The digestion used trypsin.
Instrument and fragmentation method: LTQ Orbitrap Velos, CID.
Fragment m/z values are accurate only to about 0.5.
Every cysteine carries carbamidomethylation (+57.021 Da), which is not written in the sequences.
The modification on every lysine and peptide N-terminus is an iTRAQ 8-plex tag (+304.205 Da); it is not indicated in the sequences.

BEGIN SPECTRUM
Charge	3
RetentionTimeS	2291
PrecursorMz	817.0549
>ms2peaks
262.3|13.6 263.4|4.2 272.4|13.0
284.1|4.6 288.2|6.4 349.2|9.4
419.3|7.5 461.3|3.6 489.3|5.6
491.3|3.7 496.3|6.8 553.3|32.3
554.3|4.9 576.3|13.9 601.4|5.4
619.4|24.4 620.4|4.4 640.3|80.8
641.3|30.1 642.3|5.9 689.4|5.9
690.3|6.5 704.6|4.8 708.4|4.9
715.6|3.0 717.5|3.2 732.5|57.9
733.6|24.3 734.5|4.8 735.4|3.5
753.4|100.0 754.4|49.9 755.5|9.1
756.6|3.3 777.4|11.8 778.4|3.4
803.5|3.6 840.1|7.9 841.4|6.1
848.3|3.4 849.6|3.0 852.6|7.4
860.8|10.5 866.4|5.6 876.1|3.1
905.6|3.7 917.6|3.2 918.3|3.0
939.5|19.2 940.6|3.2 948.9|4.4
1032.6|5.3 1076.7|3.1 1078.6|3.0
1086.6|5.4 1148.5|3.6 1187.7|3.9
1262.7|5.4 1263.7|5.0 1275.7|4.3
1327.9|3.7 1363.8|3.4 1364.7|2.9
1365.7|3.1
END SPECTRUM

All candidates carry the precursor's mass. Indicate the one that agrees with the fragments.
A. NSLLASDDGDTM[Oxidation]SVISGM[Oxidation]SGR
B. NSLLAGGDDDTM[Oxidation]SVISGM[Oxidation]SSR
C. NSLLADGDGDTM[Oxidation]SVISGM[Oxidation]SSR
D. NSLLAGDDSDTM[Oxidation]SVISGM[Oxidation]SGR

NSLLAGGDDDTM[Oxidation]SVISGM[Oxidation]SSR, option B. Matched b and y ions per candidate: 5 for A, 19 for B, 17 for C and 6 for D.

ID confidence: 99%
Annotated peaks:
262.3  y(2)
349.2  y(3)
419.3  b(1)
489.3  b(2)-NH3
496.3  y(4)
553.3  y(5)
554.3  y(5) 13C
601.4  b(3)-H2O
619.4  b(3)
620.4  b(3) 13C
640.3  y(6)
641.3  y(6) 13C
732.5  b(4)
733.6  b(4) 13C
753.4  y(7)
754.4  y(7) 13C
803.5  b(5)
860.8  b(6)
905.6  b(15) 2+
917.6  b(7)
939.5  y(9)
940.6  y(9) 13C
1032.6  b(8)
1086.6  y(10)
1187.7  y(11)
1262.7  b(10)
1263.7  b(10) 13C
1363.8  b(11)
1364.7  b(11) 13C